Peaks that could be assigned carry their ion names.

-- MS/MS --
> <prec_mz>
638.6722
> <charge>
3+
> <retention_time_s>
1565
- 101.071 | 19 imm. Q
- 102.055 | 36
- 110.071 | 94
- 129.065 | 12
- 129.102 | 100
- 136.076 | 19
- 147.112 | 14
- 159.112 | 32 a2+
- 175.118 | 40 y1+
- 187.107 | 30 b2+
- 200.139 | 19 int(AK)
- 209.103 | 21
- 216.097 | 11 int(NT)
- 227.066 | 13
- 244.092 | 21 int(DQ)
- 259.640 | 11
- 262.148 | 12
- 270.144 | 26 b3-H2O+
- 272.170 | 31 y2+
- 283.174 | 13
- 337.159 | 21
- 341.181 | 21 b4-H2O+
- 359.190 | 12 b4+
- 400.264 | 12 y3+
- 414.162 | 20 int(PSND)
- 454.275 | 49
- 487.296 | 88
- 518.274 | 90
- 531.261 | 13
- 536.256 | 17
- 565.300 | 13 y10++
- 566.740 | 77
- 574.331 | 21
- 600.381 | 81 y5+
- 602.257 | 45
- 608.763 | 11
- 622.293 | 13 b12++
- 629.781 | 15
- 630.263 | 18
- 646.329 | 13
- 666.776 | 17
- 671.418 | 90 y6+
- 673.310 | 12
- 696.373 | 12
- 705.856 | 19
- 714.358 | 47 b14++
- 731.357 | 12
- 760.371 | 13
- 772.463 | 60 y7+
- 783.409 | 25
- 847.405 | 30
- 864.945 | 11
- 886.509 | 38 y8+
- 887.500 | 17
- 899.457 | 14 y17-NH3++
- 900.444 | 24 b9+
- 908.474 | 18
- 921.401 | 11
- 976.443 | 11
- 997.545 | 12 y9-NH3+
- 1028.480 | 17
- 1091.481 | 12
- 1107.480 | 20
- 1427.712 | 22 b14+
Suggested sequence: VSTAKPSNDQNTAISKPR
How sure: near certain
Modifications: none | Elemental formula: C79H136N26O29 | Monoisotopic mass: 1912.9967 Da | Share of listed intensity explained: 40% | Bonds covered: 12 of 17 | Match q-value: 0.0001 | Protein match: Retropepsin-like aspartic endopeptidase domain-containing protein (VC_1162, Q9KSU4) | Organism: Vibrio cholerae | Observed mass: 1912.995 Da

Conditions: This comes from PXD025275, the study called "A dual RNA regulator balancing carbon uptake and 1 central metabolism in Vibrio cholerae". In terms of species, the sample is from Vibrio cholerae O1 biovar El Tor str. N16961. The sample: material: cell lysate immunoprecipitate; genotype: wild type with SPA-tagged vcdP over-expression plasmid; treatment: anti-FLAG pull-down; medium: LB; time: mid-log phase. The enzyme used for digestion was trypsin. The mass spectrometer used was Q Exactive Plus, with HCD as the fragmentation method.